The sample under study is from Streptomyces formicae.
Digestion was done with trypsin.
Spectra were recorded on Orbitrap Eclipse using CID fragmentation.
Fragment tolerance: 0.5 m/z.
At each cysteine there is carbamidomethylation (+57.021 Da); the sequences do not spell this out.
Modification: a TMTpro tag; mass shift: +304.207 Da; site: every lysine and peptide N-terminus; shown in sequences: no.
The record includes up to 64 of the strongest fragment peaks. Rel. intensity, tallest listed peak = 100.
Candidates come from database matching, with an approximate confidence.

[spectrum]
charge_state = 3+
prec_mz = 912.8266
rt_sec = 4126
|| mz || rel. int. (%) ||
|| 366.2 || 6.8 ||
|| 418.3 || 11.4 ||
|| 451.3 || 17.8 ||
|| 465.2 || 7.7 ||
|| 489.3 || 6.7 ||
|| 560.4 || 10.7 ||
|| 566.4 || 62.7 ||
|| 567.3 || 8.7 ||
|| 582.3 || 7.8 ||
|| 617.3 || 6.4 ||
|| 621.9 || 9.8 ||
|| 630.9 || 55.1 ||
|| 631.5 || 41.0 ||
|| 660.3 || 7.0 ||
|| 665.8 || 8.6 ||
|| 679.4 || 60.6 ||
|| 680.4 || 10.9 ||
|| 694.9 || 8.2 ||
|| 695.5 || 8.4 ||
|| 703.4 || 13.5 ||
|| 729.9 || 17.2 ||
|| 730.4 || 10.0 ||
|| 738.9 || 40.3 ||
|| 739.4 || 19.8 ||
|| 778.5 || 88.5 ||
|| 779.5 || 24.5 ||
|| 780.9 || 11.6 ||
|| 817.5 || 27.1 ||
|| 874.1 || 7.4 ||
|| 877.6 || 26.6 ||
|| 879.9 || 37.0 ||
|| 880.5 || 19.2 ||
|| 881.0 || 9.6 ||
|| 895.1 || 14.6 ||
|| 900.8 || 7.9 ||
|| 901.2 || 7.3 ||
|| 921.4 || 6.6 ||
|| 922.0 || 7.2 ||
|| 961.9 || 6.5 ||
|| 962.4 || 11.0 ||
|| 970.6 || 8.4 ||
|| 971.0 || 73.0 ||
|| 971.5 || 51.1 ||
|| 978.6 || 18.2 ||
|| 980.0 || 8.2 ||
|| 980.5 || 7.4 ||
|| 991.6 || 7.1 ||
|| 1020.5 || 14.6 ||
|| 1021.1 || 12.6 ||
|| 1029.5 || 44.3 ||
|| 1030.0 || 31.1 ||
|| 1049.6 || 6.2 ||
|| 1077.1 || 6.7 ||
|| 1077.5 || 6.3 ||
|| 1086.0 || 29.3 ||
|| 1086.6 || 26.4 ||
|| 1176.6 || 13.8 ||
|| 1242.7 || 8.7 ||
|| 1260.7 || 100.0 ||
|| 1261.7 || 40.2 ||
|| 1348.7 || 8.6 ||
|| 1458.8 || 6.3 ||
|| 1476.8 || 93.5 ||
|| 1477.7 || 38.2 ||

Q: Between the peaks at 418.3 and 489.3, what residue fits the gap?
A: With a residue mass of 71.0, alanine (A) matches the gap of 71.0.

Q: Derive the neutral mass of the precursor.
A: A neutral mass of 2735.458 Da follows from (m/z − 1.00728) × 3.

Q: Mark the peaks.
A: {"451.3": "y1 +K", "566.4": "y2 +D", "679.4": "y3 +I", "778.5": "y4 +V", "877.6": "y5 +V", "978.6": "y6 +T", "1049.6": "y7 +A", "582.3": "y8++ +N", "1260.7": "y9 +P", "630.9": "y9++", "780.9": "y13++", "418.3": "b1 +I", "489.3": "b2 +A", "560.4": "b3 +A", "631.5": "b4 +A", "817.5": "b6 +GE", "991.6": "b8 +SS", "1176.6": "b10 +GQ", "617.3": "b11++ +G", "1348.7": "b12 +D", "703.4": "b13++ +G", "1476.8": "b14 +A", "738.9": "b14++", "879.9": "b17++ +PNA", "980.0": "b19++ +TV", "1029.5": "b20++ +V", "1086.0": "b21++ +I", "1242.7": "y9-H2O", "1458.8": "b14-H2O", "729.9": "b14-H2O++", "921.4": "b18-H2O++", "971.0": "b19-H2O++", "1077.1": "b21-H2O++", "1020.5": "a9 or b20-H2O++", "567.3": "y2 isotope", "680.4": "y3 isotope", "779.5": "y4 isotope", "1261.7": "y9 isotope", "1477.7": "b14 isotope"}

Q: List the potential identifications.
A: IAAAGESSGQGDGAPNATVVIDK
Estimated probability: 99%
Other contenders: n/a